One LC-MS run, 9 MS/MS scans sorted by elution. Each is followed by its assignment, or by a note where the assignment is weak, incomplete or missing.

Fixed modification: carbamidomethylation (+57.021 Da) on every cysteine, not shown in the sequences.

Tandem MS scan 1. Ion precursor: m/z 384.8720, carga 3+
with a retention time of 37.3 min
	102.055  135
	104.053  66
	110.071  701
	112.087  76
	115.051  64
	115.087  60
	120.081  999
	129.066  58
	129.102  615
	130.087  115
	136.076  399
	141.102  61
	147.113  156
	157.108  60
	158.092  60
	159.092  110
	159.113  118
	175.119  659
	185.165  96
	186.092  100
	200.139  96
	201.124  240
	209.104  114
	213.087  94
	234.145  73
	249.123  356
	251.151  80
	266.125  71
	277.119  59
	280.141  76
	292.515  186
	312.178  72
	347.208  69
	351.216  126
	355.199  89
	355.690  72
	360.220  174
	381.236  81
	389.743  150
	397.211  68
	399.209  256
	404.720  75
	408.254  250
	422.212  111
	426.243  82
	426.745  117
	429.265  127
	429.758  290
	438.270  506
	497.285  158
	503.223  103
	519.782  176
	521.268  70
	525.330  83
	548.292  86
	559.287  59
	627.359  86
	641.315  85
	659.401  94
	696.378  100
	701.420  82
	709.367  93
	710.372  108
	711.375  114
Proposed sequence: GGWRPSLSHR
Posterior probability: 0.99
Molecular formula: C50H77N19O13
Theoretical neutral mass: 1151.5948 Da
Error: -0.6 ppm
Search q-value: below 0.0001
What each peak is:
- 175.119: y1
- 312.178: y2
- 399.209: y3
- 696.378: y6
- 426.745: y7^2
- 519.782: y8^2
- 548.292: y9^2
- 115.051: b2
- 641.315: b6
- 157.108: y1-H2O
- 158.092: y1-NH3
- 110.071: imm H
- 112.087: imm R-NH3
- 159.092: imm W

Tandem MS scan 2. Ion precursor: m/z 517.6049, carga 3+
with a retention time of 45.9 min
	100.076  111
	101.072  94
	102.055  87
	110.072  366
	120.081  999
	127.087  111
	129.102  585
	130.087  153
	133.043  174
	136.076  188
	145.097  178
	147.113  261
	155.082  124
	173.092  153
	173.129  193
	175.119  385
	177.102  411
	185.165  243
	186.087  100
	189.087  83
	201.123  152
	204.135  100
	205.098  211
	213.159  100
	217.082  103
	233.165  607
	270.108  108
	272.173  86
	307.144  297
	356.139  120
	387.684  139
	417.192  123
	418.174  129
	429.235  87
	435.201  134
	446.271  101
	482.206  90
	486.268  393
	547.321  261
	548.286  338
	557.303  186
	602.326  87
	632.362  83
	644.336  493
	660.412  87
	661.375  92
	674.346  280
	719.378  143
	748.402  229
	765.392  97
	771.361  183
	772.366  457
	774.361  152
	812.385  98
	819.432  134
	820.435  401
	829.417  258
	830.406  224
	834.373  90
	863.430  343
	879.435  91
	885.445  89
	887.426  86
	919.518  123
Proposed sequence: LSMHYTGTLTNGKK
Posterior probability: 0.90
Molecular formula: C67H111N19O21S
Theoretical neutral mass: 1549.7923 Da
Error: +0.4 ppm
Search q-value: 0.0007
What each peak is:
- 147.113: y1
- 446.271: y4
- 547.321: y5
- 660.412: y6
- 919.518: y9
- 201.123: b2
- 129.102: y1-H2O
- 130.087: y1-NH3
- 173.129: a2
- 110.072: imm H
- 136.076: imm Y

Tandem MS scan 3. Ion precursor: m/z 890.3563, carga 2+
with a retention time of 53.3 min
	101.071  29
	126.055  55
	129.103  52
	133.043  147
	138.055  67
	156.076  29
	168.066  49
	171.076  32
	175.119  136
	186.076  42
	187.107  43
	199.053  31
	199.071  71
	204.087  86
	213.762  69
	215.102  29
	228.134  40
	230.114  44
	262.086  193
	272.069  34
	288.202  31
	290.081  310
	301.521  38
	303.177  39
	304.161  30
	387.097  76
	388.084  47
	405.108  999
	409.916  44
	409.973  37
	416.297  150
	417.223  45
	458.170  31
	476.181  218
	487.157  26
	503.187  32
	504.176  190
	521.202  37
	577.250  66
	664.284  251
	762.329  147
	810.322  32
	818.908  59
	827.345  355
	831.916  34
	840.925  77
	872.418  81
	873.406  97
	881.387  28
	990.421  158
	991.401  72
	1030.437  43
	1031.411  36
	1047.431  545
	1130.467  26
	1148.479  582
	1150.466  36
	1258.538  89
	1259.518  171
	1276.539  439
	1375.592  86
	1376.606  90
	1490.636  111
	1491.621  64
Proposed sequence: CEDVQTGYYSCNQR
Posterior probability: 0.99
Molecular formula: C71H106N22O28S2
Theoretical neutral mass: 1778.6988 Da
Error: -0.4 ppm
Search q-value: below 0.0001
Source protein: Uncharacterized protein (DPMN_171461, A0A9D4IFL1)
Residues: 3240-3253
What each peak is:
- 175.119: y1
- 303.177: y2
- 417.223: y3
- 577.250: y4
- 664.284: y5
- 827.345: y6
- 990.421: y7
- 1047.431: y8
- 1148.479: y9
- 1276.539: y10
- 1375.592: y11
- 1490.636: y12
- 290.081: b2
- 405.108: b3
- 504.176: b4
- 810.322: y6-NH3
- 1130.467: y9-H2O
- 1258.538: y10-H2O
- 1259.518: y10-NH3
- 272.069: b2-H2O
- 387.097: b3-H2O
- 133.043: a1
- 262.086: a2
- 476.181: a4
- 187.107: int. DV-CO
- 215.102: int. DV
- 228.134: int. VQ
- 230.114: int. QT
- 101.071: imm Q
- 1376.606: y11+i

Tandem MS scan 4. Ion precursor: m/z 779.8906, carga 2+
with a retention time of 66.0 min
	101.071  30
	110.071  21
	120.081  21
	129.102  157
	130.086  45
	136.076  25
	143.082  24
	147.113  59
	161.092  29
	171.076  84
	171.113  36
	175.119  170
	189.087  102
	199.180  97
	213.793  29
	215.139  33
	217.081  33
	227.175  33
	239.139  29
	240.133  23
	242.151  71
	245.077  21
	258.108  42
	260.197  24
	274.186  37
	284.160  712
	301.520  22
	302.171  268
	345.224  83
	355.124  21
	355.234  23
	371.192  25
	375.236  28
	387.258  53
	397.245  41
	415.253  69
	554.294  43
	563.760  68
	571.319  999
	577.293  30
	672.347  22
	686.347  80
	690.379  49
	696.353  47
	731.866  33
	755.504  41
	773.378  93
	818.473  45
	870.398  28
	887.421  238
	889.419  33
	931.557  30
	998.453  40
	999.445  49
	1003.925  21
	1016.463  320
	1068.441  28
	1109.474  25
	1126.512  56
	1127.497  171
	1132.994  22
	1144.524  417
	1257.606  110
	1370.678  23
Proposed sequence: STLIQENSDPEAVR
Posterior probability: 0.99
Molecular formula: C64H107N19O26
Theoretical neutral mass: 1557.7635 Da
Error: +2.0 ppm
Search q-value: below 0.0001
Source protein: Stress-induced-phosphoprotein 1 (DPMN_087731, A0A9D4KSW9)
Residues: 99-112
What each peak is:
- 175.119: y1
- 274.186: y2
- 345.224: y3
- 571.319: y5
- 686.347: y6
- 773.378: y7
- 887.421: y8
- 1016.463: y9
- 1144.524: y10
- 1257.606: y11
- 1370.678: y12
- 189.087: b2
- 302.171: b3
- 415.253: b4
- 554.294: y5-NH3
- 870.398: y8-NH3
- 998.453: y9-H2O
- 999.445: y9-NH3
- 1126.512: y10-H2O
- 1127.497: y10-NH3
- 563.760: y10-H2O^2
- 171.076: b2-H2O
- 284.160: b3-H2O
- 397.245: b4-H2O
- 161.092: a2
- 387.258: a4
- 171.113: int. AV
- 199.180: int. LI-CO
- 215.139: int. TL
- 227.175: int. LI
- 242.151: int. IQ
- 258.108: int. QE
- 355.234: int. LIQ
- 371.192: int. IQE
- 101.071: imm Q

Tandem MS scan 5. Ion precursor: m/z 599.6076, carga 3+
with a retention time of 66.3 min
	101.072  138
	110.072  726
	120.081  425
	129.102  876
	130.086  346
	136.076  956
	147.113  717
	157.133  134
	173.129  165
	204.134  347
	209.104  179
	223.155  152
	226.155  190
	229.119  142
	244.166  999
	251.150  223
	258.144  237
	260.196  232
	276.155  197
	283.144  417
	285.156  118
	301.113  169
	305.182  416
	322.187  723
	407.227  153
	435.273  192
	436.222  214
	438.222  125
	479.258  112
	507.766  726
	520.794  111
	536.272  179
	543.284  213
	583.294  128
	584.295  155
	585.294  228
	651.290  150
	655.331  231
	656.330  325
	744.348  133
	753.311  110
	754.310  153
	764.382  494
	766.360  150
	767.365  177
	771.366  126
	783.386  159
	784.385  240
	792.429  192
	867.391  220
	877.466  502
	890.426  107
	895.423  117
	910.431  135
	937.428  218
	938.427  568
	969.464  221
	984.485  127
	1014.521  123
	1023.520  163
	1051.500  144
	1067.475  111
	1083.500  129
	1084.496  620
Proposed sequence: YFSDKHEWVDVDEK
Posterior probability: 0.60
What each peak is:
- 147.113: y1
- 276.155: y2
- 890.426: y7
- 129.102: y1-H2O
- 130.086: y1-NH3
- 258.144: y2-H2O
- 283.144: a2
- 110.072: imm H
- 120.081: imm F
- 136.076: imm Y
Probably mixed in: IAHLLDEYPK, charge 2, m/z 599.83; its peaks: y2 244.166, b3 322.187, y3 407.227, b4 435.273, y4 536.272, y6 764.382, b7 792.429, y7 877.466, y8 1014.521

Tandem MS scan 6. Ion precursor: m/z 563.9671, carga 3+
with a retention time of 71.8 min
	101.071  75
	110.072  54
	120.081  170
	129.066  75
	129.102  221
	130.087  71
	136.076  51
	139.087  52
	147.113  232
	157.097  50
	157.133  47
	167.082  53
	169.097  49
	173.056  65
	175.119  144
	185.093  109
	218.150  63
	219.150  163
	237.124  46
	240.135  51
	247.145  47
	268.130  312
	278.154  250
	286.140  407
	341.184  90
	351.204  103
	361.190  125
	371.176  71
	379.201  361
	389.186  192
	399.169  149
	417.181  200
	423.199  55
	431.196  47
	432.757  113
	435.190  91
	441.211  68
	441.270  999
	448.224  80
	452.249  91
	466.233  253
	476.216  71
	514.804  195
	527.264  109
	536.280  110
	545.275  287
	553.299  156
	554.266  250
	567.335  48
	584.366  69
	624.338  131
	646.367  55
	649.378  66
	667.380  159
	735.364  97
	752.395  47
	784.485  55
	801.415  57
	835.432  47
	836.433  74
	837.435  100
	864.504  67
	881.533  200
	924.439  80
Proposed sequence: TTHTLLVGDQATSFAK
Posterior probability: 0.99
Molecular formula: C74H120N20O25
Theoretical neutral mass: 1688.8733 Da
Error: +3.6 ppm
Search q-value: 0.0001
Source protein: N(4)-(beta-N-acetylglucosaminyl)-L-asparaginase (DPMN_116186, A0A9D4KNX2)
Residues: 122-137
What each peak is:
- 147.113: y1
- 218.150: y2
- 452.249: y4
- 553.299: y5
- 624.338: y6
- 752.395: y7
- 924.439: y9
- 441.211: b4
- 667.380: b6
- 129.102: y1-H2O
- 130.087: y1-NH3
- 735.364: y7-NH3
- 185.093: b2-H2O
- 423.199: b4-H2O
- 536.280: b5-H2O
- 101.071: imm Q
- 110.072: imm H
- 120.081: imm F

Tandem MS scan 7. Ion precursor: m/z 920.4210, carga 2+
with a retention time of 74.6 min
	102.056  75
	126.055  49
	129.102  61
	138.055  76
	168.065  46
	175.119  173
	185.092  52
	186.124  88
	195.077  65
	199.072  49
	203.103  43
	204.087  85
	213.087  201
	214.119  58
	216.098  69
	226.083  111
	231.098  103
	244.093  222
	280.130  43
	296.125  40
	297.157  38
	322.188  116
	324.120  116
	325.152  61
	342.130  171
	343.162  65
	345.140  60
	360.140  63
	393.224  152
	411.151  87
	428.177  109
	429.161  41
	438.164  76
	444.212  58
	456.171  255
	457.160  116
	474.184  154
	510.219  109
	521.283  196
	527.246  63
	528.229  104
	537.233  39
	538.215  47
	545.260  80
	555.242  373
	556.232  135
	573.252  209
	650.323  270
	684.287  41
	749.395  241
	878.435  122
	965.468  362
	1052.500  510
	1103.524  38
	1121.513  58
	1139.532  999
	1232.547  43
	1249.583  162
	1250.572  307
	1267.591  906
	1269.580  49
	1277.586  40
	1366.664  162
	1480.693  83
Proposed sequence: ETENVQSSSEVEQAFR
Posterior probability: 0.99
Molecular formula: C75H118N22O32
Theoretical neutral mass: 1838.8282 Da
Error: -0.4 ppm
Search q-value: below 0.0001
What each peak is:
- 175.119: y1
- 322.188: y2
- 393.224: y3
- 521.283: y4
- 650.323: y5
- 749.395: y6
- 878.435: y7
- 965.468: y8
- 1052.500: y9
- 1139.532: y10
- 1267.591: y11
- 1366.664: y12
- 1480.693: y13
- 231.098: b2
- 360.140: b3
- 474.184: b4
- 573.252: b5
- 1121.513: y10-H2O
- 1249.583: y11-H2O
- 1250.572: y11-NH3
- 213.087: b2-H2O
- 342.130: b3-H2O
- 456.171: b4-H2O
- 457.160: b4-NH3
- 555.242: b5-H2O
- 684.287: b6-NH3
- 102.056: a1
- 203.103: a2
- 545.260: a5
- 186.124: int. NV-CO
- 214.119: int. NV
- 216.098: int. QS
- 226.083: int. EN-H2O
- 244.093: int. EN
- 325.152: int. ENV-H2O
- 343.162: int. ENV
- 345.140: int. TEN
- 444.212: int. TENV

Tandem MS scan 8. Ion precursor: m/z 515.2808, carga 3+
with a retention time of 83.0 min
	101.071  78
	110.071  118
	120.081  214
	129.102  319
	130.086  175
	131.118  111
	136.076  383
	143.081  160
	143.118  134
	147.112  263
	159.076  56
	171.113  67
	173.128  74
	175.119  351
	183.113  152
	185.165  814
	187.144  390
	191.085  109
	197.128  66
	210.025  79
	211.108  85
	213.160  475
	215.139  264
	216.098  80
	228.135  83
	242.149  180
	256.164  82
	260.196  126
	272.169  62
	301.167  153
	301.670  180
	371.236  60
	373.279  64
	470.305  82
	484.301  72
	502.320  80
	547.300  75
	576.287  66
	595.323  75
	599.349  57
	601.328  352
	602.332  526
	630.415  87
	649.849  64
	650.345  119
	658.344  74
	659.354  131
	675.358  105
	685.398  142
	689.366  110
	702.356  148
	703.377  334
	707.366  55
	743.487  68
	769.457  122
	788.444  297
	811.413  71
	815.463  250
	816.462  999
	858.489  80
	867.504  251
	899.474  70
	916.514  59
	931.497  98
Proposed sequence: LNQDNDTLKELLK
Posterior probability: 0.90
Molecular formula: C66H114N18O24
Theoretical neutral mass: 1542.8253 Da
Error: -3.1 ppm
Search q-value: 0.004
Source protein: PDZ GRASP-type domain-containing protein (DPMN_184804, A0A9D4DJ82)
Residues: 48-60
What each peak is:
- 147.112: y1
- 260.196: y2
- 373.279: y3
- 187.144: y3^2
- 502.320: y4
- 630.415: y5
- 228.135: b2
- 129.102: y1-H2O
- 130.086: y1-NH3
- 649.849: y11-H2O^2
- 650.345: y11-NH3^2
- 707.366: y12-NH3^2
- 211.108: b2-NH3
- 101.071: imm Q

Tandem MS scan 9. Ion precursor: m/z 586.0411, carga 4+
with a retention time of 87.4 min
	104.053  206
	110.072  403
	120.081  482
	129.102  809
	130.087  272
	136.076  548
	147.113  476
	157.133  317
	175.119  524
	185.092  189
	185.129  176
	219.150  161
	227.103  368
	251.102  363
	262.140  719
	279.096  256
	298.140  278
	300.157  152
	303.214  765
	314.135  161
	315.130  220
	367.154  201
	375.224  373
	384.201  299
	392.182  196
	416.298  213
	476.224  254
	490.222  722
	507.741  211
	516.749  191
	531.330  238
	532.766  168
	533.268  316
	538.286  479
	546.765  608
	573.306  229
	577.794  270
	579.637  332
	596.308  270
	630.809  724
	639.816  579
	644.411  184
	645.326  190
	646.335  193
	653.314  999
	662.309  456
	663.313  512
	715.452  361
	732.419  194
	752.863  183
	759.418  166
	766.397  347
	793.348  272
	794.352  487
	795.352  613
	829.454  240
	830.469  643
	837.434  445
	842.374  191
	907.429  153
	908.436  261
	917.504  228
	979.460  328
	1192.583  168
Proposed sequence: FVHSENQHLVSPEALDYLDK
Posterior probability: 0.99
Molecular formula: C105H157N27O34
Theoretical neutral mass: 2340.1386 Da
Error: -1.4 ppm
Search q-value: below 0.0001
What each peak is:
- 147.113: y1
- 262.140: y2
- 375.224: y3
- 538.286: y4
- 653.314: y5
- 766.397: y6
- 837.434: y7
- 384.201: b3
- 842.374: b7
- 490.222: b8^2
- 546.765: b9^2
- 639.816: b11^2
- 752.863: b13^2
- 129.102: y1-H2O
- 130.087: y1-NH3
- 630.809: b11-H2O^2
- 219.150: a2
- 157.133: int. AL-CO
- 185.092: int. SP
- 185.129: int. AL
- 227.103: int. PE
- 251.102: int. DY-CO
- 279.096: int. DY
- 298.140: int. PEA
- 300.157: int. ALD
- 314.135: int. SPE
- 392.182: int. LDY
- 110.072: imm H
- 120.081: imm F
- 136.076: imm Y

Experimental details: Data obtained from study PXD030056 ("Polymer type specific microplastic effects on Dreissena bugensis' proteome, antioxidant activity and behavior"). Source species: Dreissena rostriformis bugensis. Quagga mussels (Dreissena bugensis) were exposed for nine days to microplastic particles of polyamide, polyethylene terephthalate, polystyrene or polylactic acid, or to ground mussel shell as a natural particle control. Behaviour, antioxidant enzyme activity and the digestive gland proteome were compared between exposure groups. Sample details: material: digestive gland. Enzymatic digestion was performed using trypsin. Tandem mass spectra were obtained on Q Exactive HF-X.